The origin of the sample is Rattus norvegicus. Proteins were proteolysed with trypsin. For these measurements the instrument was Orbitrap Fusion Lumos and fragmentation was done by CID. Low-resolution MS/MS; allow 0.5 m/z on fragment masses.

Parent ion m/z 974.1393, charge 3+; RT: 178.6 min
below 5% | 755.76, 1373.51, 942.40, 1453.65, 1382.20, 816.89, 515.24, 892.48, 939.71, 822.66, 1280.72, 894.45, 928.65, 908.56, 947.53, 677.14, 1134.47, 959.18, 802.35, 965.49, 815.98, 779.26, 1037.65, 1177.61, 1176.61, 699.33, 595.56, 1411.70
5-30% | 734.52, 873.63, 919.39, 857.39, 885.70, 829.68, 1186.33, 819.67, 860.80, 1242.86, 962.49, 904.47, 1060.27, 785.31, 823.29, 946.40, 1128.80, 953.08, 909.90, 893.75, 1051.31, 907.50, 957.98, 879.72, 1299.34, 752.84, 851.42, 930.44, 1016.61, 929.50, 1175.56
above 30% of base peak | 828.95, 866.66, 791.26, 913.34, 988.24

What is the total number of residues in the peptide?
It has 21 residues.

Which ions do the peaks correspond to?
734.52 is b8^2; 791.26 is b16^3; 802.35 is y7; 828.95 is b17^3; 857.39 is y15-H2O^2; 866.66 is y15^2 or b18^3; 873.63 is b10^2; 885.70 is b19^3; 913.34 is b20-H2O^3; 919.39 is b20^3; 930.44 is b11^2; 988.24 is b12^2; 1016.61 is b13^2; 1060.27 is b14^2 or y18^2; 1175.56 is y11; 1176.61 is y11 13C; 1186.33 is b16^2; 1242.86 is b17^2; 1299.34 is b18^2; 1453.65 is y13

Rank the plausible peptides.
  (tmt)-TIK(tmt)VEC(cam)YDYDNDGSHDLIGTF (99%)

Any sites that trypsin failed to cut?
No cut occurred after K3, so the count is 1.